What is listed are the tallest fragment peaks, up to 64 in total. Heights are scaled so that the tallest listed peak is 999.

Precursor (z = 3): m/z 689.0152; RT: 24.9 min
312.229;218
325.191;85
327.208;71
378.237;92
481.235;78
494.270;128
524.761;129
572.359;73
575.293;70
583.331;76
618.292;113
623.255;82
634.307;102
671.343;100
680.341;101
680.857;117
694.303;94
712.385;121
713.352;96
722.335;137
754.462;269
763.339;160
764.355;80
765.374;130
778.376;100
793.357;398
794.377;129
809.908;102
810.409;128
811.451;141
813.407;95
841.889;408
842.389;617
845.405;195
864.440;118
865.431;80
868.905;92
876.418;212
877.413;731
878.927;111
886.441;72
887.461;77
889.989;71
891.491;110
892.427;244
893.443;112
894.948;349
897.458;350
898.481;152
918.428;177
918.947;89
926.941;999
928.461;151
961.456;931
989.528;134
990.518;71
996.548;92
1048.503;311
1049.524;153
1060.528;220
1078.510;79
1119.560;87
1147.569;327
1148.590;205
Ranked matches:
- VIVAGAENNHVPALM(+15.99)GWDR - 90%
Modifications: oxidation on M15 | Formula: C90H141N27O27S | Monoisotopic mass: 2064.0211 Da | Error: +1.3 ppm | Explained intensity: 48% | Cleavages seen: 6 of 18 | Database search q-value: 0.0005 | Stretches of unproven order: V1-I2, G5-H10, P12-A13, L14-R19
Ions assigned: 312.229 is b3, 481.235 is y8++, 793.357 is y6, 841.889 is y15++, 842.389 is y15++ isotope, 845.405 is y16-CH4SO++, 868.905 is y16-NH3++, 877.413 is y16++, 894.948 is y17-CH4SO++, 897.458 is y8-CH4SO, 918.428 is y17-NH3++, 926.941 is y17++, 961.456 is y8, 1060.528 is y9

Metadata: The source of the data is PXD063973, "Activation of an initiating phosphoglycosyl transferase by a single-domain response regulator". Species: Myxococcus xanthus DK 1622. Sample details: strain: DK1622 background; material: cells. Digestion protease: trypsin. Fragment spectra were generated by HCD and measured on Orbitrap Exploris 480.